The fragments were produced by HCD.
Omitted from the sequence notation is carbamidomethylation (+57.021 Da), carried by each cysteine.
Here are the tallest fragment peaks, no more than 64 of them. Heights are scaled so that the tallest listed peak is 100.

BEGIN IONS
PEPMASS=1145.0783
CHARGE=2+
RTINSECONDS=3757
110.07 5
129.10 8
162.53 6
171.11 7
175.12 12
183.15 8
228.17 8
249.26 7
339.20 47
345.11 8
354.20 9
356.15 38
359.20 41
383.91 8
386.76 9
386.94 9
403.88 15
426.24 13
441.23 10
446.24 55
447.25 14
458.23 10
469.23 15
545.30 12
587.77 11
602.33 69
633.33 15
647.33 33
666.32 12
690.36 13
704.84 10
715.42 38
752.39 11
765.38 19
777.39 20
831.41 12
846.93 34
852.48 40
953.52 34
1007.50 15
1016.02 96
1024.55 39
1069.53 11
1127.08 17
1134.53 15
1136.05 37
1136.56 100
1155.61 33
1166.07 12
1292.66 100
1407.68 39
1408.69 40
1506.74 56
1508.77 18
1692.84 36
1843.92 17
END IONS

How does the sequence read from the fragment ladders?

The 2+ precursor at m/z 1145.0783 corresponds to a neutral mass of 2288.142 Da.

Reading from the C-terminal end, the y series starts at water plus a proton (19.018):
y1 175.12: +156.10 = R
y3 359.20: +184.08 = a gap that fits P + S (order open)
y4 446.24: +87.04 = S
y5 545.30: +99.06 = V
y6 602.33: +57.03 = G
y7 715.42: +113.09 = L/I
y8 852.48: +137.06 = H
y9 953.52: +101.04 = T
y10 1024.55: +71.03 = A
y11 1155.61: +131.06 = M
y12 1292.66: +137.05 = H
y13 1407.68: +115.02 = D
y14 1506.74: +99.06 = V
y16 1692.84: +186.10 = a gap that fits S + V (order open)
MH+ minus the last y ion: 596.31 = an unresolved gap

The b-ion series, read from the N-terminus, with a start of 1.007 (one proton):
b? 356.15: +355.14 = an unresolved gap
b? 469.23: +113.08 = L/I
b? 1134.53: +665.30 = an unresolved gap

Between the cleavages of b 469.23 and y 1692.84, by the precursor mass: 128.09 = Q

What the steps support is [355.14 Da]LQ[186.10 Da]VDHMATHLGVS[184.08 Da]R; they leave the rest open. L is written for L/I.

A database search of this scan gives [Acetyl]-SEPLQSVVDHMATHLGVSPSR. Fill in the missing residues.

355.14 Da is [Acetyl]-SEP, whose residues add up to 355.138.
186.10 Da is SV, whose residues add up to 186.100.
184.08 Da is PS, whose residues add up to 184.085.
The whole peptide comes to 2288.122 Da, against 2288.142 measured.

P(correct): 90%
Ions assigned:
- y1, 175.12
- y3, 359.20
- y4, 446.24
- y5, 545.30
- y6, 602.33
- y7, 715.42
- y8, 852.48
- y9, 953.52
- y10, 1024.55
- y11, 1155.61
- y12, 1292.66
- y13, 1407.68
- y14, 1506.74
- y16, 1692.84
- y16(2+), 846.93
- y19(2+), 1016.02
- b3, 356.15
- b4, 469.23
- b10, 1134.53
- b17, 1843.92
- y19-NH3(2+), 1007.50
- b6-H2O, 666.32
- b7-H2O, 765.38
- a4, 441.23
- parent-H2O(2+), 1136.05
- parent-NH3(2+), 1136.56
- internal LG, 171.11
- internal PLQ, 339.20
- internal PLQS, 426.24
- imm. H, 110.07
- y13 isotope, 1408.69